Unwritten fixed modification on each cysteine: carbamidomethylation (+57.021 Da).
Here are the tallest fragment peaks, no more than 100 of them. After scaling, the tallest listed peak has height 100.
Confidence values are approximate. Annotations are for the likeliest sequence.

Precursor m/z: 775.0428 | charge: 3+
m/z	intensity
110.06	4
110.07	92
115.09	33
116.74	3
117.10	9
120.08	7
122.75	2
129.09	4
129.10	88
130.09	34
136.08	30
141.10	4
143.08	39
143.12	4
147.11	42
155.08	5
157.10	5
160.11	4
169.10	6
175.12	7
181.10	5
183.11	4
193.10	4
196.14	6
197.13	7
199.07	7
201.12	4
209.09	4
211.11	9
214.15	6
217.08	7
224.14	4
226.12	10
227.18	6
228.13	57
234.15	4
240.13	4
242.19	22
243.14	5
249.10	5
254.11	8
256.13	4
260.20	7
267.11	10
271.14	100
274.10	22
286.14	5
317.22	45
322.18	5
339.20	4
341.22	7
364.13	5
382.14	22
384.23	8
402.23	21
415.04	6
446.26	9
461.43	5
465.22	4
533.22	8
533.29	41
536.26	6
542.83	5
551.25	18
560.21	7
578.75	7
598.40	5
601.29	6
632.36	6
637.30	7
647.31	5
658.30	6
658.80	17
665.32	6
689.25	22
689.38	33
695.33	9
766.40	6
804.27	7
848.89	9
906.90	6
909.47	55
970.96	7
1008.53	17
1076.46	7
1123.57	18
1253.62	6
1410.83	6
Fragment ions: 147.11 (y1) | 260.20 (y2) | 317.22 (y3) | 446.26 (y4) | 533.29 (y5) | 632.36 (y6) | 689.38 (y7) | 909.47 (y9) | 1008.53 (y10) | 1123.57 (y11) | 695.33 (y13++) | 848.89 (y16++) | 143.08 (b1) | 271.14 (b2) | 384.23 (b3) | 536.26 (b9++) | 658.30 (b11++) | 129.10 (y1-H2O) | 130.09 (y1-NH3) | 242.19 (y2-H2O) | 254.11 (b2-NH3) | 115.09 (a1) | 243.14 (a2) | 157.10 (int VG) | 199.07 (int SE-H2O) | 217.08 (int SE) | 249.10 (int HE-H2O) | 267.11 (int HE) | 274.10 (int SEG) | 364.13 (int HED-H2O) | 382.14 (int HED) | 110.07 (immonium H) | 136.08 (immonium Y)
Peptide: [+43.0058]-VQLKDGSYHEDVGYGVSEGLK [0.85]
PTMs: carbamylation on the N-terminus | Precursor error: -2.7 ppm | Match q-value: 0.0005 | Protein's organism: Homo sapiens | Stretches of unproven order: K4-D5, G6-Y8, G13-Y14

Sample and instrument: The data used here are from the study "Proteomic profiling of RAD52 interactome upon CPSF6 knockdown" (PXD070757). Sample origin: Homo sapiens. Enzymatic digestion was performed using trypsin. Setup: Q Exactive, HCD.